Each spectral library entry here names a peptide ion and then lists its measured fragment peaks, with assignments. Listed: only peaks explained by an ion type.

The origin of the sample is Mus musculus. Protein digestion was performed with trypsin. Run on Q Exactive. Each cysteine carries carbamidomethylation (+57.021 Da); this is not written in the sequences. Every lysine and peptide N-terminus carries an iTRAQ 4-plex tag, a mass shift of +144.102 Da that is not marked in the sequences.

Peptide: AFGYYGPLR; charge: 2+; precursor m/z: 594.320
(112.087,0.032) imm(R-NH3),
(120.081,0.058) imm(F),
(127.087,0.042) internal GP-CO,
(136.076,0.268) imm(Y),
(145.108,0.474) cleaved tag,
(155.082,0.082) internal GP,
(157.109,0.028) y(1)-H2O,
(158.093,0.104) y(1)-NH3,
(175.119,0.643) y(1),
(183.150,0.128) internal PL-CO,
(188.151,0.484) a(1),
(211.145,0.098) internal PL,
(216.147,0.535) b(1),
(268.166,0.081) internal GPL,
(271.177,0.067) y(2)-NH3,
(288.203,0.026) y(2),
(318.145,0.046) internal YGP,
(335.221,0.079) a(2),
(363.216,0.096) b(2),
(368.161,0.062) internal FGY,
(368.230,0.444) y(3)-NH3,
(384.156,0.028) internal GYY,
(385.256,0.098) y(3),
(420.237,0.386) b(3),
(425.252,0.504) y(4)-NH3,
(442.278,0.293) y(4),
(555.306,0.397) a(4),
(583.302,0.414) b(4),
(588.316,0.184) y(5)-NH3,
(605.342,0.327) y(5),
(718.371,0.069) a(5),
(746.366,0.104) b(5),
(751.380,0.035) y(6)-NH3,
(768.406,0.187) y(6),
(803.387,0.321) b(6),
(808.401,0.046) y(7)-NH3,
(825.427,0.669) y(7),
(955.471,0.041) y(8)-NH3,
(972.496,1.000) y(8)
How sure: secure

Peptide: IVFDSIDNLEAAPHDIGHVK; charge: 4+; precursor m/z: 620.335
(102.055,0.078) imm(E),
(110.071,0.176) imm(H),
(120.081,0.200) imm(F),
(145.109,0.271) cleaved tag,
(207.124,0.120) internal PH-CO,
(229.119,0.068) internal ID,
(230.077,0.191) internal DN,
(230.198,0.082) a(1),
(235.119,0.329) internal PH,
(243.134,0.095) internal LE,
(253.093,0.136) internal HD,
(258.193,0.224) b(1),
(291.215,0.949) y(1),
(350.146,0.221) internal PHD,
(357.262,0.365) b(2),
(390.284,0.374) y(2),
(475.271,0.492) y(7) 2+,
(504.329,0.511) b(3),
(523.797,1.000) y(8) 2+,
(527.342,0.168) y(3),
(559.315,0.103) y(9) 2+,
(584.365,0.408) y(4),
(594.833,0.172) y(10) 2+,
(650.351,0.236) y(11)-H2O 2+,
(657.310,0.084) internal PHDIGH,
(659.360,0.114) y(11) 2+,
(688.381,0.444) b(5)-H2O,
(697.449,0.336) y(5),
(706.391,0.686) b(5),
(801.462,0.155) b(6)-H2O,
(812.477,0.438) y(6),
(934.502,0.397) b(7),
(949.535,0.159) y(7),
(1046.589,0.263) y(8),
(1048.544,0.179) b(8)
How sure: secure

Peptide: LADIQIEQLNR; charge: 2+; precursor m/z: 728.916
(145.109,0.463) cleaved tag,
(158.092,0.096) y(1)-NH3,
(175.119,0.628) y(1),
(228.134,0.057) internal LN,
(230.197,0.112) a(1),
(242.150,0.090) internal IQ,
(258.193,0.202) b(1),
(272.135,0.100) y(2)-NH3,
(289.162,0.086) y(2),
(300.155,0.061) internal ADI,
(329.230,0.070) b(2),
(371.192,0.076) internal QIE,
(402.245,0.201) y(3),
(428.215,0.065) internal ADIQ,
(444.257,1.000) b(3),
(530.306,0.220) y(4),
(557.342,0.181) b(4),
(659.346,0.169) y(5),
(685.401,0.271) b(5),
(772.431,0.242) y(6),
(882.480,0.063) y(7)-H2O,
(883.464,0.095) y(7)-NH3,
(900.491,0.297) y(7),
(927.526,0.060) b(7),
(1013.574,0.584) y(8),
(1128.600,0.305) y(9),
(1199.637,0.521) y(10)
How sure: secure

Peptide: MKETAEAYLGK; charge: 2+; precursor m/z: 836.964
(136.076,0.189) imm(Y),
(145.109,0.370) cleaved tag,
(201.087,0.048) internal AE,
(248.155,0.042) a(1),
(272.124,0.044) internal AEA,
(276.150,0.054) b(1),
(291.215,0.471) y(1),
(348.236,1.000) y(2),
(402.247,0.069) internal KE,
(425.241,0.046) b(5) 2+,
(461.321,0.482) y(3),
(489.762,0.205) b(6) 2+,
(520.352,0.106) a(2),
(525.281,0.217) b(7) 2+,
(548.347,0.232) b(2),
(624.384,0.265) y(4),
(649.395,0.148) a(3),
(677.390,0.359) b(3),
(695.422,0.232) y(5),
(699.398,0.064) y(10) 2+,
(750.443,0.063) a(4),
(760.428,0.226) b(4)-H2O,
(778.439,0.158) b(4),
(806.454,0.050) y(6)-H2O,
(821.481,0.070) a(5),
(824.465,0.099) y(6),
(831.466,0.080) b(5)-H2O,
(849.475,0.252) b(5),
(895.501,0.084) y(7),
(950.523,0.124) a(6),
(960.507,0.040) b(6)-H2O,
(978.518,0.590) b(6),
(996.550,0.098) y(8),
(1021.561,0.049) a(7),
(1049.555,0.427) b(7),
(1125.591,0.083) y(9),
(1184.623,0.087) a(8),
(1212.618,0.154) b(8),
(1397.787,0.042) y(10)
How sure: secure